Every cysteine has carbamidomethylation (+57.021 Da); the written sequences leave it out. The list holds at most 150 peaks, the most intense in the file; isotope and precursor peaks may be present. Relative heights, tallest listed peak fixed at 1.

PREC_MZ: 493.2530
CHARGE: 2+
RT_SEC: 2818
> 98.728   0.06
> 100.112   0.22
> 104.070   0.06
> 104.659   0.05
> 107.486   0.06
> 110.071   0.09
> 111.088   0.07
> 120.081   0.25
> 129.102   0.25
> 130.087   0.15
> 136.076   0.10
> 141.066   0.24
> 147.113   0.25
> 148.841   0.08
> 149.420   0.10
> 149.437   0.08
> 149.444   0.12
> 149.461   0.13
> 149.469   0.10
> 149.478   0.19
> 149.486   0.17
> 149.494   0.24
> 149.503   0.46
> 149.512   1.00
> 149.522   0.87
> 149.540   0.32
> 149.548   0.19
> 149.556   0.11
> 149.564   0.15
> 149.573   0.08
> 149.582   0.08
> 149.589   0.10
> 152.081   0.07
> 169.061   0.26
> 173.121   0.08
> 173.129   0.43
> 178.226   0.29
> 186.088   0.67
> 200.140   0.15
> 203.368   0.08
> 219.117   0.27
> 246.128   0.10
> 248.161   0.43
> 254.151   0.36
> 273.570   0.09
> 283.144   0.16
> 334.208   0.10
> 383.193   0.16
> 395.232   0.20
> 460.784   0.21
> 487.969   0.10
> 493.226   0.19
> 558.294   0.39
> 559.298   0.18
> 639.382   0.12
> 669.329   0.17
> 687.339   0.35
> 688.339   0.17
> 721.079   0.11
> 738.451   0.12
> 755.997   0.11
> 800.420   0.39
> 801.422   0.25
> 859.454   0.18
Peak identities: 147.11 is y1, 248.16 is y2, 395.23 is y3, 558.29 is y4, 687.34 is y5, 800.42 is y6, 186.09 is b2, 129.10 is y1-H2O, 130.09 is y1-NH3, 669.33 is y5-H2O, 169.06 is b2-NH3, 120.08 is F immonium, 136.08 is Y immonium, 559.30 is y4 iso1, 688.34 is y5 iso1, 801.42 is y6 iso1
Match: ANLEYFTK - 99%
Modifications: none; Molecular formula: C46H68N10O14; Theoretical neutral mass: 984.4916 Da; Mass error: -0.2 ppm; Bonds covered: 6 of 7; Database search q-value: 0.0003; Protein match: Uncharacterized protein (PBANKA_0504800, A0A509AG04); Organism: Plasmodium berghei; Precursor neutral mass: 984.491 Da

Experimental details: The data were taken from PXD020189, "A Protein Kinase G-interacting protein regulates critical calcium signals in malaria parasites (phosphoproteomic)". Sample origin: Plasmodium berghei ANKA. The study examines how the cGMP-dependent protein kinase PKG controls calcium signals in malaria parasites through its partner protein ICM1. Phosphoproteomic analysis in Plasmodium berghei gametocytes maps a densely phosphorylated ICM1 region whose phosphorylation depends on PKG activity. Proteins separated by SDS-PAGE, 180-220 kDa band excised, in-gel trypsin digestion, TiO2 then Fe-NTA phosphopeptide enrichment; nanoLC C18 90 min gradient, Orbitrap Fusion Lumos DDA with HCD. Sample conditions: strain: ANKA. Proteins were proteolysed with trypsin. Instrument: Orbitrap Fusion Lumos.